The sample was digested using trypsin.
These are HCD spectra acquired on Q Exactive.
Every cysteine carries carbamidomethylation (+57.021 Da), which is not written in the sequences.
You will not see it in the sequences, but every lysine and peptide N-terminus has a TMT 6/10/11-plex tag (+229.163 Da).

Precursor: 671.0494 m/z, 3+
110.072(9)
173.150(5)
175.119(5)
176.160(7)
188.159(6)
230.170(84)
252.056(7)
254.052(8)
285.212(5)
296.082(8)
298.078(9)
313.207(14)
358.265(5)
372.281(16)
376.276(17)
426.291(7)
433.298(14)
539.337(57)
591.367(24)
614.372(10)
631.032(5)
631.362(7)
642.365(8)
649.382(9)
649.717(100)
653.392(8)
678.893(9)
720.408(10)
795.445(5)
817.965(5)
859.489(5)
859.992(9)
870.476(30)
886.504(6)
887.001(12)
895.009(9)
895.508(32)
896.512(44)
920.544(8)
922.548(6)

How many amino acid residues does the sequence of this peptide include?
Length: 12 residues.

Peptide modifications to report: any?
Yes: oxidation on M1.

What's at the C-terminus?
K, that is, lysine.

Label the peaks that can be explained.
- 376.276: y1 +K
- 433.298: y2 +G
- 591.367: y4 +GT
- 720.408: y5 +E
- 539.337: y6++ +K
- 653.392: y8++ +ID
- 817.965: y11++ +ISE
- 358.265: y1-H2O
- 426.291: b2-CH4SO
- 642.365: b4-CH4SO
- 870.476: b6-CH4SO
- 649.717: p-CH4SO+++
- 230.170: intact tag

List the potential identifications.
M[Oxidation]ISEIDKEGTGK (very high)

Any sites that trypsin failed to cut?
After K7; 1 in total.

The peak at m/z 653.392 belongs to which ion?
What appears at m/z 653.392 is y8++, namely the last 8 residues (IDKEGTGK), charge 2+.